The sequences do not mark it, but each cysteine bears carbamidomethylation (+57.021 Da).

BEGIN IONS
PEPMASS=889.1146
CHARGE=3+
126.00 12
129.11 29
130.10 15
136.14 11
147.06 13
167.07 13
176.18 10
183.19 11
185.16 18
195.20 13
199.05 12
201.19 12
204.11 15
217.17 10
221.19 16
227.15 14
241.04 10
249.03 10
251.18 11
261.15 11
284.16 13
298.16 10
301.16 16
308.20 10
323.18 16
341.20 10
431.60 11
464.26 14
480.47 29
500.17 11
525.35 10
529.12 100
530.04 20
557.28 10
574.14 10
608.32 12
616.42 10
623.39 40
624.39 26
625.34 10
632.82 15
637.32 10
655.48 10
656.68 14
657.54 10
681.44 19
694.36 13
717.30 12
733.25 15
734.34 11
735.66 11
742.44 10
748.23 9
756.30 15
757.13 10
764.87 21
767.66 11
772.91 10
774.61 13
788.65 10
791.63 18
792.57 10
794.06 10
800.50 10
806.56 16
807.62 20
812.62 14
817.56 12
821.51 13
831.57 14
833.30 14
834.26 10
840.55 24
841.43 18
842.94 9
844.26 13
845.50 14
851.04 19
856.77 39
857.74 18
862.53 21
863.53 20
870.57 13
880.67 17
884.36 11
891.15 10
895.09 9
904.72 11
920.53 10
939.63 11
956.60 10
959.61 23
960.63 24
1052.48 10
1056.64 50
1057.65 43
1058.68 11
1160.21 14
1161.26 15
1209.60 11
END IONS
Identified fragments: 147.06 [y1]; 204.11 [y2]; 221.19 [a2]; 249.03 [b2]; 301.16 [y3]; 529.12 [y11^2]; 623.39 [y6]; 694.36 [y7]; 856.77 [prec-H3PO4^3]; 862.53 [y9]; 959.61 [y10]; 1056.64 [y11]; 1057.65 [y11 M+1]
Putative IDs:
  FTPPAESGS(ph)PSKETLPPPAAPPKPGK, probability 75%
  FTPPAES(ph)GSPSKETLPPPAAPPKPGK, probability 10%
  FT(ph)PPAESGSPSKETLPPPAAPPKPGK, probability 5%
Precursor neutral mass: 2664.322 Da

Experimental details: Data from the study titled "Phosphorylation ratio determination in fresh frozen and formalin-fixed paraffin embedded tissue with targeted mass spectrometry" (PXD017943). Sample species: Homo sapiens. The measurements were made on Orbitrap Fusion Lumos. Low-resolution MS/MS; allow 0.5 m/z on fragment masses.